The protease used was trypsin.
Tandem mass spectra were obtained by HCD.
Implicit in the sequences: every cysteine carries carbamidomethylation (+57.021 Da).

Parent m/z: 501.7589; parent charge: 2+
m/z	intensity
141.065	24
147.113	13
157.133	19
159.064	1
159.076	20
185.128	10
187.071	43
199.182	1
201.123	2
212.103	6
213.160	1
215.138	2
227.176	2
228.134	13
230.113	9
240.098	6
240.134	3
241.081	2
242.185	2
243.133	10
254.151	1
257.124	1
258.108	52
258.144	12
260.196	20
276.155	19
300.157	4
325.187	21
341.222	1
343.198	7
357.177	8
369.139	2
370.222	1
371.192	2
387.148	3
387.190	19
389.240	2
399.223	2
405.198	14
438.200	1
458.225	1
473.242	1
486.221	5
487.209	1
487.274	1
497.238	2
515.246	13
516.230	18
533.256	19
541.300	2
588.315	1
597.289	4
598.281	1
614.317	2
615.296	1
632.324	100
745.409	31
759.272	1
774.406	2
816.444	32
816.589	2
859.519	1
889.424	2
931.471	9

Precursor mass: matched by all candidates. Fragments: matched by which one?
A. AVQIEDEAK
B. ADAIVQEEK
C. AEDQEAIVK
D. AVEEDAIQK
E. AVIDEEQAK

ADAIVQEEK, candidate B. Matches (b and y ions) = 3 for A, 11 for B, 2 for C, 3 for D and 3 for E.

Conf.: firm
Fragment ions: 632.324 = y(5), 258.108 = b(3), 187.071 = b(2), 816.444 = y(7), 745.409 = y(6), 159.076 = a(2), 157.133 = internal AI-CO, 533.256 = y(4), 276.155 = y(2), 387.190 = y(3)-H2O, 516.230 = y(4)-NH3, 405.198 = y(3), 515.246 = y(4)-H2O, 147.113 = y(1), 228.134 = internal VQ, 258.144 = y(2)-H2O, 185.128 = internal AI, 931.471 = y(8), 230.113 = a(3), 357.177 = internal VQE, 343.198 = a(4), 240.098 = b(3)-H2O, 486.221 = internal VQEE, 300.157 = internal DAI, 387.148 = internal QEE, 371.192 = b(4), 399.223 = internal DAIV, 614.317 = y(5)-H2O, 369.139 = internal QEE-H2O, 213.160 = internal IV, 615.296 = y(5)-NH3